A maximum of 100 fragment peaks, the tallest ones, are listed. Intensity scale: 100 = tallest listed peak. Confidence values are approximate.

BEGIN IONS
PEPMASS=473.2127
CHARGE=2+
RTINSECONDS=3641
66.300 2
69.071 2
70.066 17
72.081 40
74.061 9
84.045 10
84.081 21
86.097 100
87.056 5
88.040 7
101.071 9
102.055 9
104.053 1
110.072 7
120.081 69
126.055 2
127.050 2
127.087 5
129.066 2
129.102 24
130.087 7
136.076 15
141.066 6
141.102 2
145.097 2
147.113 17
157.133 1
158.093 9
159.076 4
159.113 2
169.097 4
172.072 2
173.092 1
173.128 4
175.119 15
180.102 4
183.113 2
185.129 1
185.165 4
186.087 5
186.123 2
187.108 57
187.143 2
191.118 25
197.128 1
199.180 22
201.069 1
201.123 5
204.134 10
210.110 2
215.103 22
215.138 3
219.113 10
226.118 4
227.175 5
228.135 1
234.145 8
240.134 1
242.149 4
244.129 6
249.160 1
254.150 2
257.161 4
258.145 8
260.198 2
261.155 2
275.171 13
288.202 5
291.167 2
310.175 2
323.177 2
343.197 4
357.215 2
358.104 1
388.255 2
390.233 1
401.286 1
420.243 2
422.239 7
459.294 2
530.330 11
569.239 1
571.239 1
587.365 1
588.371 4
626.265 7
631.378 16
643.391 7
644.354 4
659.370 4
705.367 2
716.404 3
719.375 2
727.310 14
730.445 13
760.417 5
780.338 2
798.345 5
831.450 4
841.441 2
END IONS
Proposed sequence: FATGC(mmts)SVSK
Est. probability: 0.99
Elemental formula: C39H64N10O13S2 | Monoisotopic mass: 944.4096 Da | Precursor mass error: +1.3 ppm | Share of listed intensity explained: 32% | From protein: Translation machinery-associated protein 22 (TMA22, P47089) | Position in protein: 136-144 | Species: Saccharomyces cerevisiae | Observed mass: 944.411 Da
Peak identities:
  147.11 y1
  234.15 y2
  420.24 y4
  569.24 y5
  626.27 y6
  727.31 y7
  798.35 y8
  219.11 b2
  129.10 y1-H2O
  130.09 y1-NH3
  780.34 y8-H2O
  191.12 a2
  72.08 immonium V
  74.06 immonium T
  84.08 immonium K-NH3
  120.08 immonium F

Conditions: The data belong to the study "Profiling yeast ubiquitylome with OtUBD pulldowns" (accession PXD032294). The sample was sourced from Saccharomyces cerevisiae. Sample details: material: whole cell lysate, affinity pulldown eluate; medium: YPD; time: mid-exponential phase. The proteins underwent trypsin digestion. Measurements were performed with Q Exactive as the instrument.